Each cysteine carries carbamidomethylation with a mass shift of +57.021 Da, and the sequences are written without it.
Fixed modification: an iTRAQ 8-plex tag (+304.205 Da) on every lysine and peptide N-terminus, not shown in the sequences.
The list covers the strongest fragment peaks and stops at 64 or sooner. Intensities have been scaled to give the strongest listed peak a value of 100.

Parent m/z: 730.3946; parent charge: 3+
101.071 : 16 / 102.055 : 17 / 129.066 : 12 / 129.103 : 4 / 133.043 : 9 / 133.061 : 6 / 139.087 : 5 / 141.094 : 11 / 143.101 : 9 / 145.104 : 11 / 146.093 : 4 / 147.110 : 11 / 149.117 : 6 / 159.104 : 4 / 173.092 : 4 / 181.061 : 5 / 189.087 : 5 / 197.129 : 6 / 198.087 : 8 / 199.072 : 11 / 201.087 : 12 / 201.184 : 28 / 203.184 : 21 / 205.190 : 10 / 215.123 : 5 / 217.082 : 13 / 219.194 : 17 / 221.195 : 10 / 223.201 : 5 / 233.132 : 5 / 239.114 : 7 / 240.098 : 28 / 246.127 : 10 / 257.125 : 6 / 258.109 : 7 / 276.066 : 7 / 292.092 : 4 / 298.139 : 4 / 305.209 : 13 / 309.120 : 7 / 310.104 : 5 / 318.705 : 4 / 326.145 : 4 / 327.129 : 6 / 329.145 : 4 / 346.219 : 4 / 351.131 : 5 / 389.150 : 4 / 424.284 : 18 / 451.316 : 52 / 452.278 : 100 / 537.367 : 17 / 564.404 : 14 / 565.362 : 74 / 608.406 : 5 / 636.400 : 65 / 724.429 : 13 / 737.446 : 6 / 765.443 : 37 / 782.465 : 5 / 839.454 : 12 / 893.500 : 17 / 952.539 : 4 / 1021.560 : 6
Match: FLAEQQSEIDCLK
Reliability: confident
Elemental formula: C82[13C]14H157N23[15N]2O30S | Theoretical neutral mass: 2188.1659 Da | Precursor mass error: -1.8 ppm | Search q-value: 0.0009 | Observed mass: 2188.162 Da
Ions assigned: immonium Q at 101.071 | immonium E at 102.055 | immonium C(cam) at 133.043 | internal AE-CO at 173.092 | internal SE-CO at 189.087 | internal SE-H2O at 199.072 | internal AE at 201.087 | internal SE at 217.082 | internal EQ-H2O at 240.098 | internal QQ at 257.125 | internal EQ at 258.109 | internal DC at 276.066 | tag ion at 305.209 | internal AEQ at 329.145 | internal IDC at 389.150 | a1+ at 424.284 | y1+ at 451.316 | b1+ at 452.278 | a2+ at 537.367 | y2+ at 564.404 | b2+ at 565.362 | a3+ at 608.406 | b3+ at 636.400 | y3+ at 724.429 | a4+ at 737.446 | b4+ at 765.443 | y4+ at 839.454 | b5+ at 893.500 | y5+ at 952.539 | b6+ at 1021.560

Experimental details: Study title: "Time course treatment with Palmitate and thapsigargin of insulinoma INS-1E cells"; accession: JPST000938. The sample was obtained from Rattus rattus. The sample: material: INS-1E insulinoma cells; strain: INS-1E. Protease: trypsin. Run on LTQ Orbitrap Velos, fragmented with HCD.